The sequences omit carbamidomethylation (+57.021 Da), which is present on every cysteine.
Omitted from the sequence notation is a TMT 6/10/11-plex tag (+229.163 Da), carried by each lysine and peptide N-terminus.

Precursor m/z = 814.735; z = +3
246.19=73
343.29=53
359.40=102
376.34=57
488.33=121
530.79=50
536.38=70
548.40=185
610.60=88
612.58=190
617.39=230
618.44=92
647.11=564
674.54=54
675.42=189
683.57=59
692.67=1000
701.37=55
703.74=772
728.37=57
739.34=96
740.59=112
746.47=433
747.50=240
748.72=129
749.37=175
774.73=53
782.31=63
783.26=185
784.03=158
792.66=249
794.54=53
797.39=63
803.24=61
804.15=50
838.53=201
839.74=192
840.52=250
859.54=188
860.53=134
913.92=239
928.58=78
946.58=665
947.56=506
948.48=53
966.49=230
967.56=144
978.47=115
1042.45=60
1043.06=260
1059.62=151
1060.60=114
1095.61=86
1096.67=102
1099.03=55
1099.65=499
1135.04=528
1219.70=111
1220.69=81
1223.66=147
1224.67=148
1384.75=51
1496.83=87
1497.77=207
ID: LSNMYQEQCISLEEELAR - 99%
Monoisotopic mass: 2441.1770 Da; Bonds covered: 15 of 17; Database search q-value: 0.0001; Species: Homo sapiens; Observed mass: 2441.183 Da; Order not fixed by the main ion series: S2-M4
Fragment matches:
m/z 246.19: y2
m/z 343.29: b1
m/z 359.40: y3
m/z 488.33: y4
m/z 548.40: b7²⁺
m/z 610.60: y10²⁺
m/z 612.58: b8²⁺
m/z 617.39: y5
m/z 618.44: y5 13C
m/z 674.54: y11²⁺
m/z 675.42: b4
m/z 683.57: b9-H2O²⁺
m/z 692.67: b9²⁺
m/z 728.37: y6-H2O
m/z 739.34: y12²⁺
m/z 746.47: y6
m/z 747.50: y6 13C
m/z 792.66: b11²⁺
m/z 803.24: y13²⁺
m/z 838.53: b5
m/z 859.54: y7
m/z 860.53: y7 13C
m/z 913.92: b13²⁺
m/z 928.58: y8-H2O
m/z 946.58: y8
m/z 947.56: y8 13C
m/z 966.49: b6
m/z 967.56: b6 13C
m/z 1059.62: y9
m/z 1060.60: y9 13C
m/z 1095.61: b7
m/z 1099.03: b16²⁺
m/z 1135.04: b17²⁺
m/z 1219.70: y10
m/z 1220.69: y10 13C
m/z 1223.66: b8
m/z 1496.83: b10

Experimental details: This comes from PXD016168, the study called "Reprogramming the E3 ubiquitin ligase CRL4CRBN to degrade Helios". The biological source of the sample is Homo sapiens. The sample: run type: fraction series; strain: Jurkat; material: cells; health: T-cell acute lymphoblastic leukemia cell line; time: 4 hours; tmt channels: vehicle (DMSO) x3, ALV1 1 µM, ALV2 1 µM; fraction: 19. Protein digestion was performed with trypsin. MS instrument: Orbitrap Fusion Lumos | fragmentation: CID. Fragment tolerance: 0.5 m/z.